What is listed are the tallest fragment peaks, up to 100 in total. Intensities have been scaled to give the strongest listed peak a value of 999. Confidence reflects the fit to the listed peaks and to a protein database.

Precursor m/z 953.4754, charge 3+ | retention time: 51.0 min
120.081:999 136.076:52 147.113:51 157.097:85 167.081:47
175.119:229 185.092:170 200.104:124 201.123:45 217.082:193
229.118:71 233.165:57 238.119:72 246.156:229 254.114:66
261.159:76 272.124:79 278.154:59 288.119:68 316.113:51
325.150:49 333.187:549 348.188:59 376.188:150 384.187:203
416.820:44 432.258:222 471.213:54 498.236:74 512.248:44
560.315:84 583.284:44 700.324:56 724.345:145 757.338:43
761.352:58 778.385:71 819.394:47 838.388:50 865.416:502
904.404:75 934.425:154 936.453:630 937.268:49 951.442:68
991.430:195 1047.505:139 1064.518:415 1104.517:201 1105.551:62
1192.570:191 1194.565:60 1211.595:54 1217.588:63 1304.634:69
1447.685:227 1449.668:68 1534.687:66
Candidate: IDFLNNYALFLSPSAQQASW[Dioxidation]QVSAR
Assignment confidence: 0.90
Matched intensity: 78% | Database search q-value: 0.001 | From protein: Apolipoprotein B-100 (APOB, P04114) | Species: Homo sapiens
Peak identities:
Imm-F 120.08
Imm-Y 136.08
internal-SP-CO 157.10
internal-SP-H2O 167.08
y1 175.12
internal-SP 185.09
internal-AQ 200.10
a2 201.12
b2 229.12
internal-FL-CO 233.17
y2 246.16
internal-SPS-H2O 254.11
internal-FL 261.16
internal-SPS 272.12
y3 333.19
a3 348.19
b3 376.19
internal-PSAQ 384.19
y4 432.26
internal-PSAQQ 512.25
y5 560.32
internal-PSAQQA 583.28
b6-NH3 700.32
y13++ 724.35
y6-NH3 761.35
y6 778.39
y7 865.42
b8-NH3 934.43
y8 936.45
b9-NH3 1047.51
y9 1064.52
y10 1192.57
b10 1211.60
y13 1447.69

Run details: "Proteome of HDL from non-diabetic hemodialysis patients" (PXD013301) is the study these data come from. Material from Homo sapiens was analysed. Experimental condition: material: HDL from plasma; clinical group: hemodialysis, non-diabetic. Protease used: trypsin. Data were collected on Q Exactive.